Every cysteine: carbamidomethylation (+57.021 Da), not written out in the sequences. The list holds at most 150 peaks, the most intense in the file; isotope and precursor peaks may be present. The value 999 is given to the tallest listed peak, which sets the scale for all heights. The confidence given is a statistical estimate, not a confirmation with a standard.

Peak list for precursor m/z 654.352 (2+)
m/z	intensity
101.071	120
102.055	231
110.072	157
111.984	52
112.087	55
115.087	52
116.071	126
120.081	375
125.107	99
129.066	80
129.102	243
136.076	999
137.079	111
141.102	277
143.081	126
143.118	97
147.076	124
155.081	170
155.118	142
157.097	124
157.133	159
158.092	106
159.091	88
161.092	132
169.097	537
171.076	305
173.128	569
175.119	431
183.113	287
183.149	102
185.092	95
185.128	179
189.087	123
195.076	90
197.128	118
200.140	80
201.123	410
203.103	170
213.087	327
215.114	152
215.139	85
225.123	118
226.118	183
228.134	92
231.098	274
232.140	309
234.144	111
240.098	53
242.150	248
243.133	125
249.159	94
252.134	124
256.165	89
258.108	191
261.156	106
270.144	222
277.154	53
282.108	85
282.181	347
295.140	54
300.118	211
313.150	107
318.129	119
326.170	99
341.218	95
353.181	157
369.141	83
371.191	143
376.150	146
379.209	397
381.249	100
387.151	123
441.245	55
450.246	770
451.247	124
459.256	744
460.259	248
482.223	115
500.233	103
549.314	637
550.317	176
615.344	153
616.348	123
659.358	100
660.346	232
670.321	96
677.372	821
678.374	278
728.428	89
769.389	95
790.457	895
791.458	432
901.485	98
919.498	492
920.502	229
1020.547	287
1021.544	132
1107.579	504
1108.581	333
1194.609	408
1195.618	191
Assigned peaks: y1 +R (175.119), y2 +G (232.140), y3 +F (379.209), y4 +A (450.246), y5 +V (549.314), y6 +Q (677.372), y7 +L (790.457), y8 +E (919.498), y9 +T (1020.547), y10 +S (1107.579), y11 +S (1194.609), b2 +LS (201.123), y1-NH3 (158.092), y2-NH3 (215.114), y6-NH3 (660.346), y8-H2O (901.485), b2-H2O (183.113), b3-H2O (270.144), b4-H2O (371.191), b5-H2O (500.233), a2 (173.128), internal ST-CO (161.092), internal ST-H2O (171.076), internal ST (189.087), internal QV-CO (200.140), internal TE-CO (203.103), internal TE-H2O (213.087), internal EL-CO (215.139), internal EL-H2O (225.123), internal QV (228.134), internal TE (231.098), internal LQ (242.150), internal EL (243.133), internal STE-H2O (300.118), internal STE (318.129), internal LQV (341.218), imm(Q) (101.071), imm(E) (102.055), imm(R-NH3) (112.087), imm(F) (120.081), y4 13C (451.247), y5 13C (550.317), y6 13C (678.374), y7 13C (791.458), y8 13C (920.502), y9 13C (1021.544), y10 13C (1108.581), y11 13C (1195.618)
Possible identities:
1. LSSTELQVAFGR (confidence 0.99)
Modifications: none
Chemical formula: C57H94N16O19
Calculated mass: 1306.6881 Da
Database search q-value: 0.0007
From protein: C-phycocyanin alpha subunit (cpcA1, P13530)
Protein positions: 20-31
Measured neutral mass: 1306.689 Da
Peptide ends: one end was not made by the enzyme

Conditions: This one is from Synechococcus elongatus PCC 7942 = FACHB-805. Conditions of this sample: strain: PCC 7942; material: isolated thylakoid membranes; genotype: wild type; medium: BG11; treatment: growth light (40 µmol photons m-2 s-1); time: 14 days. Peptides were produced with trypsin as the protease. The peptides were measured on Q Exactive.